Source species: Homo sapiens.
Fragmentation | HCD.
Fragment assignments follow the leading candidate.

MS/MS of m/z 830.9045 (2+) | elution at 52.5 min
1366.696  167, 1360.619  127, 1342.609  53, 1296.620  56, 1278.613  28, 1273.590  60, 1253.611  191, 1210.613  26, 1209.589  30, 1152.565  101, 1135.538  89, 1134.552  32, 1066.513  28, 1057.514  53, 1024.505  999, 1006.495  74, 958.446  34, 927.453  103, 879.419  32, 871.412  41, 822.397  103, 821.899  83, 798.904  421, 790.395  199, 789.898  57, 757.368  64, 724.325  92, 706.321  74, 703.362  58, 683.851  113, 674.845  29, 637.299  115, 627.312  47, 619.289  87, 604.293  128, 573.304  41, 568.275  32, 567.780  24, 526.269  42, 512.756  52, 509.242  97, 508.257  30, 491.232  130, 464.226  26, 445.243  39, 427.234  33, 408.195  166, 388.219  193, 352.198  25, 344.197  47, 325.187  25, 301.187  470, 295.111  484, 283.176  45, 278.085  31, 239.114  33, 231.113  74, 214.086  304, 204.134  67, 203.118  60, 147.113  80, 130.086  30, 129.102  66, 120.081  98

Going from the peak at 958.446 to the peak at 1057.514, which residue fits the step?
A difference of 99.068 is observed; it matches valine (V), residue mass 99.068.

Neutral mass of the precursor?
Using (m/z − 1.00728) × 2, the mass is 1659.794 Da.

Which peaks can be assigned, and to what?
y1 +K 147.113, y2 +G 204.134, y3 +P 301.187, y4 +S 388.219, y6 +SE 604.293, y7 +V 703.362, y8 +S 790.395, y9 +H 927.453, y9^2+ 464.226, y10 +P 1024.505, y10^2+ 512.756, y11 +Q 1152.565, y12 +T 1253.611, y12^2+ 627.312, y13 +L 1366.696, y13^2+ 683.851, y14^2+ +M[Oxidation] 757.368, b2 +FM[Oxidation] 295.111, b3 +L 408.195, b4 +T 509.242, b5 +Q 637.299, b7 +PH 871.412, b8 +S 958.446, b9 +V 1057.514, b11 +SE 1273.590, b12 +S 1360.619, y1-18 129.102, y1-17 130.086, y3-18 283.176, y10-18 1006.495, y11-18 1134.552, y11-17 1135.538, y11-18^2+ 567.780, y11-17^2+ 568.275, y13-18^2+ 674.845, b2-64 231.113, b3-64 344.197, b4-64 445.243, b4-18 491.232, b5-64 573.304, b5-18 619.289, b11-64 1209.589, b12-64 1296.620, b12-18 1342.609, prec-64^2+ 798.904, prec-18^2+ 821.899, prec-17^2+ 822.397, Imm-F 120.081

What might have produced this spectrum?
FM[Oxidation]LTQPHSVSESPGK (0.99)

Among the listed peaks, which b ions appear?
b2, b3, b4, b5, b7, b8, b9, b11 and b12.

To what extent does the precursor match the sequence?
That is an error of +1.1 ppm, since the calculated m/z is 830.9036.

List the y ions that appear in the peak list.
y1, y2, y3, y4, y6, y7, y8, y9, y10, y11, y12, y13 and y14.

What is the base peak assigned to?
At m/z 1024.505 the ion is y10, which denotes the last 10 residues (PHSVSESPGK), charge 1+.